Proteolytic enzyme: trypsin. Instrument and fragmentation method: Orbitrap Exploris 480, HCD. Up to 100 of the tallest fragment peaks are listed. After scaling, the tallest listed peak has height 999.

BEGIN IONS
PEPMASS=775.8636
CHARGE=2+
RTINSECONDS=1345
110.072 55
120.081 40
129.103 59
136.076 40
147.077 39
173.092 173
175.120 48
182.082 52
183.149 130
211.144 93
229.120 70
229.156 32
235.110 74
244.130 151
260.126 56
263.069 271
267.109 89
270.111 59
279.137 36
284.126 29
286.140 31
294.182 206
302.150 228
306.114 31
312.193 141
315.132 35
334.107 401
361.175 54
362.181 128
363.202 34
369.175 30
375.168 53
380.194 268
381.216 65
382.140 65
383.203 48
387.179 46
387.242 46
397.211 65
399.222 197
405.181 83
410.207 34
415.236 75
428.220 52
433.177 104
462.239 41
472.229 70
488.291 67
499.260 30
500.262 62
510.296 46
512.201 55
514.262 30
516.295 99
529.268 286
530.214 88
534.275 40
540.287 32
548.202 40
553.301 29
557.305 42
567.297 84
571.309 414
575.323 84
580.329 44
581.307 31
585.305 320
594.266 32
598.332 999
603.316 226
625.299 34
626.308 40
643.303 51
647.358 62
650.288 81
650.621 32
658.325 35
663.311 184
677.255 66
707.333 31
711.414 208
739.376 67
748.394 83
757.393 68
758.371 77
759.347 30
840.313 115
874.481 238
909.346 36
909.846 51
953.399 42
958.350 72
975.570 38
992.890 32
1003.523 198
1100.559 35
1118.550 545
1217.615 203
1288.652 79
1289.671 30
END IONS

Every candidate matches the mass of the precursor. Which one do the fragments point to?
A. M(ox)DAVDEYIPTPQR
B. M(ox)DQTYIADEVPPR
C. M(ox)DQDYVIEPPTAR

A
In terms of matched b and y ions, the counts are 15 for A, 3 for B and 3 for C.

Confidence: very high, 99%
Matched peaks:
- 136.076: imm Y
- 175.120: y1
- 263.069: b2
- 270.111: b3-CH4SO
- 286.140: DAV internal
- 294.182: IPT-H2O internal
- 306.114: a3
- 312.193: IPT internal
- 334.107: b3
- 369.175: b4-CH4SO
- 383.203: y3-NH3
- 405.181: a4
- 433.177: b4
- 548.202: b5
- 580.329: y5-H2O
- 581.307: y5-NH3
- 598.332: y5
- 677.255: b6
- 711.414: y6
- 840.313: b7
- 874.481: y7
- 953.399: b8
- 1003.523: y8
- 1118.550: y9
- 1217.615: y10
- 1288.652: y11